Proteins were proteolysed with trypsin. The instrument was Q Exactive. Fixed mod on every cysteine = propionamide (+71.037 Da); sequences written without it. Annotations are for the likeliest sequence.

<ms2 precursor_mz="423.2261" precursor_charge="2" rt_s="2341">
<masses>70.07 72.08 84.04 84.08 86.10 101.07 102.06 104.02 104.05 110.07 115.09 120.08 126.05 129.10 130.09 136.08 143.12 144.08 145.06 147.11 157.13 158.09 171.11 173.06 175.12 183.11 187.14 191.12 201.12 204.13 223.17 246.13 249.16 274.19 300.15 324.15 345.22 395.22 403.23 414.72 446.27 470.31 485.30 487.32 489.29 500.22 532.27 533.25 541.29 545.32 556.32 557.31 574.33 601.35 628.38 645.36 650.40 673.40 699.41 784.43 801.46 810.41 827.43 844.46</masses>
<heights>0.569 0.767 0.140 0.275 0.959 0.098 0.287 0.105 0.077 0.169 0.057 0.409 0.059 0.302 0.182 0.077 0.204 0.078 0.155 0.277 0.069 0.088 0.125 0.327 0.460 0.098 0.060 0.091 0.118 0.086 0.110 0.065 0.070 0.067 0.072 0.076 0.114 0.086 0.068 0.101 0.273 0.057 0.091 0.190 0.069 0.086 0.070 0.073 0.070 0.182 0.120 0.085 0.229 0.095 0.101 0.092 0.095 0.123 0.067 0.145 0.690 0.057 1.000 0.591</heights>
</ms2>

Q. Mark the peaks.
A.
175.12,y(1)
274.19,y(2)
345.22,y(3)
446.27,y(4)
574.33,y(5)
673.40,y(6)
173.06,b(1)
158.09,y(1)-NH3
556.32,y(5)-H2O
557.31,y(5)-NH3
145.06,a(1)
72.08,Imm-V
84.04,Imm-E-H2O
101.07,Imm-Q
102.06,Imm-E

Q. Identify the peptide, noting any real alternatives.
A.
  (carb)-EVQTAVR (fairly confident)

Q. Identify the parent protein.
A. Histone H2B type 3-B (H2BC26, Q8N257), residues 94 to 100; it is shared, with other genes numbering 1.

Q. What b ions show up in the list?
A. b1.

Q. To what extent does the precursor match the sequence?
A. The expected m/z is 423.2274, making the error -3.1 ppm.

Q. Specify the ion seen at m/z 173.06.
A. mz=173.06; ion=b(1); description=the first residue (E), charge 1+